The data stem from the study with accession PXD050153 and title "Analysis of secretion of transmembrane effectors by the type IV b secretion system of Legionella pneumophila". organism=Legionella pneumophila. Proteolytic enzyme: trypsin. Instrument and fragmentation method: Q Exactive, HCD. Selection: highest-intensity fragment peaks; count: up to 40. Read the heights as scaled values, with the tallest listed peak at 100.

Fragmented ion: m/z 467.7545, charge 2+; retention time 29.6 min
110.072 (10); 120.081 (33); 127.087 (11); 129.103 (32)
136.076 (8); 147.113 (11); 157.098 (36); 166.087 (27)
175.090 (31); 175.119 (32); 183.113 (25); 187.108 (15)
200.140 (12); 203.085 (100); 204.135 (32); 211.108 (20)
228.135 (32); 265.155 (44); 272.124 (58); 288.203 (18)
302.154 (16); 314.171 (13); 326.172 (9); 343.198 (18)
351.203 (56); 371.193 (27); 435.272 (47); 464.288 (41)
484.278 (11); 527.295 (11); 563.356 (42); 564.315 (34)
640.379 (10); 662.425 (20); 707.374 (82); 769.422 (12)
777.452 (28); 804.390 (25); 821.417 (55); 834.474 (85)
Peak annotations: y1 +R 175.119; y4 +FIE 564.315; y5 +E(me) 707.374; y6 +N 821.417; b2 +IN 228.135; b3 +E(me) 371.193; y6-NH3 804.390; b2-NH3 211.108; a2 200.140; a3 343.198; F immonium 120.081
Candidates, best first:
1. INE(me)FIER | fairly confident, 90%
Error: +2.6 ppm | Share of listed intensity explained: 30% | Cleavages seen: 4 of 6 | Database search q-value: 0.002 | Precursor neutral mass: 933.494 Da | Order not fixed by the main ion series: F4-E6